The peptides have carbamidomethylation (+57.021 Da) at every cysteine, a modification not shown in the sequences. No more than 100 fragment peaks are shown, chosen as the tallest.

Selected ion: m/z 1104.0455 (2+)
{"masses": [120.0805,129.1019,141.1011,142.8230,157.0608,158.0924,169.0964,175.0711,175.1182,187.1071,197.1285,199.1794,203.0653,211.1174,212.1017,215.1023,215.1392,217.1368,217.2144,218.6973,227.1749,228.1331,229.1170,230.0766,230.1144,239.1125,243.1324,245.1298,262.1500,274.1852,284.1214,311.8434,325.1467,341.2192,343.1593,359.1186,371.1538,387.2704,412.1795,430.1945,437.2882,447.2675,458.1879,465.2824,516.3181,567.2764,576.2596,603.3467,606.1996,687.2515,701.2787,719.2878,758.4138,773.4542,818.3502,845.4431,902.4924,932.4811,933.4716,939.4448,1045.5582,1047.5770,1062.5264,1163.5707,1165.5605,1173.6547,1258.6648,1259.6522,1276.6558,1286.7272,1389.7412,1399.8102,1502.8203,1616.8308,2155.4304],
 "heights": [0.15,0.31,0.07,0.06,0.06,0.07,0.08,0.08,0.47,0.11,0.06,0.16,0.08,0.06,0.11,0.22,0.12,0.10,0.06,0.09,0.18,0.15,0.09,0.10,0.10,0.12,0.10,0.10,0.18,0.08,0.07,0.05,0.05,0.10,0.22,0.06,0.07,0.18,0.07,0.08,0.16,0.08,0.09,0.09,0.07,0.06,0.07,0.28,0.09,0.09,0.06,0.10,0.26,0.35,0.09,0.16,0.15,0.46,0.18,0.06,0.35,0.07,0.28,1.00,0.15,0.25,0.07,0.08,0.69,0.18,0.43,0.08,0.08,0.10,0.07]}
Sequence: VDSSSDGGLLITCEGISELVR
Probability correct: 0.99
Modified residues: only the fixed ones
Precursor error: -1.0 ppm
Matched intensity: 55%
Cleavages seen: 13 of 20
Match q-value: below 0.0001
Taxon: Proteus mirabilis
Neutral mass: 2206.076 Da
Assignments: 1163.57 y10 | 1276.66 y11 | 175.12 y1 | 1389.74 y12 | 773.45 y7 | 1062.53 y9 | 603.35 y5 | 343.16 internal DGGL | 215.10 b2 | 227.17 internal LL | 387.27 y3 | 199.18 internal LL-28 | 902.49 y8 | 228.13 internal GGL | 215.14 internal IT | 187.11 a2 | 243.13 internal EL | 341.22 internal GGLL | 230.08 internal DGG | 687.25 b8-18 | 458.19 b5-18 | 818.35 b9 | 175.07 internal SS | 1502.82 y13 | 274.19 y2 | 203.07 internal DS | 284.12 b3-18 | 158.09 y1-17 | 371.15 b4-18 | 516.32 y4 | 157.06 internal SS-18 | 197.13 internal IT-18

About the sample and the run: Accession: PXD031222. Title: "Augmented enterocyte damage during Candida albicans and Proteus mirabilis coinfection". Organisms in this study: Candida albicans and Proteus mirabilis HI4320. Pellets were bead-beaten in SDS lysis buffer; supernatants were concentrated on C4 SPE. Proteins were reduced, alkylated, acetone-precipitated and digested with trypsin/LysC. Nano-LC on a 50 cm C18 column, positive ESI, Q Exactive HF data-dependent Top15 HCD, label-free. Sample details: strain: HI4320; medium: KBM cell culture medium; treatment: none (unconditioned medium); time: 5 h. Protein digestion was performed with trypsin. Data acquired on Q Exactive HF.